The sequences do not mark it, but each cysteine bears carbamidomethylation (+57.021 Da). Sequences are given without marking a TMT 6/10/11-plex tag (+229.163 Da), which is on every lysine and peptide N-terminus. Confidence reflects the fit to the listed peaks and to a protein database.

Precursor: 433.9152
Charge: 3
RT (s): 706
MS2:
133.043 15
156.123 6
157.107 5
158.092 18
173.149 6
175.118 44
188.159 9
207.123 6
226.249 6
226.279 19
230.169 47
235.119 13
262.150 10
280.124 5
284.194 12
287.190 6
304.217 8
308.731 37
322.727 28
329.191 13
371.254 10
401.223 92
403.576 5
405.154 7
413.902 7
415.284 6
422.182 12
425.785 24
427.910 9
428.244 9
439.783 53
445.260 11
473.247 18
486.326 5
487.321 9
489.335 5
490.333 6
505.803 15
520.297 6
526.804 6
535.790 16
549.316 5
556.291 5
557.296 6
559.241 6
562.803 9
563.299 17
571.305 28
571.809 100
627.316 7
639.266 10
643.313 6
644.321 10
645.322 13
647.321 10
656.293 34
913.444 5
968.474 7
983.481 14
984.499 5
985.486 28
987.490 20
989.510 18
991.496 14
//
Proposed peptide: GKPHCSR 99%
Modified residues: only the fixed ones
Chemical formula: C49[13C]8H96N16[15N]2O14S
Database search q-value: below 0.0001
Order taken from the database: none
Annotation:
b4++ 439.783
intact tag 230.169
y1 175.118
y5 656.293
b2++ 322.727
y1-NH3 158.092
imm C(cam) 133.043
y3 422.182
y2 262.150
b3++ 371.254
y5-NH3 639.266
precursor-NH3+++ 428.244
precursor-H2O+++ 427.910
y3-NH3 405.154
b1 287.190
y4 559.241
y1-H2O 157.107
y4++ 280.124

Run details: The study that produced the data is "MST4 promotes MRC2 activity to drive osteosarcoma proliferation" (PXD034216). The sample was obtained from Homo sapiens. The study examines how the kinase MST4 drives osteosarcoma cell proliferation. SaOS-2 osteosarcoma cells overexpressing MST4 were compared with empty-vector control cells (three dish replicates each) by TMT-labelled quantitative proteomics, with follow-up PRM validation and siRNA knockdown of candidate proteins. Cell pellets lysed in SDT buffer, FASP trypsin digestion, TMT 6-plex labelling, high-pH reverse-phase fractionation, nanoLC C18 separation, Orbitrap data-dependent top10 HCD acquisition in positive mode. Sample details: strain: SaOS-2; material: osteosarcoma cells; tmt mix: MST4 overexpression and empty vector control, three replicates each. Cleavage enzyme: trypsin. Mass spectrometer: Orbitrap Fusion. Fragmentation method: HCD.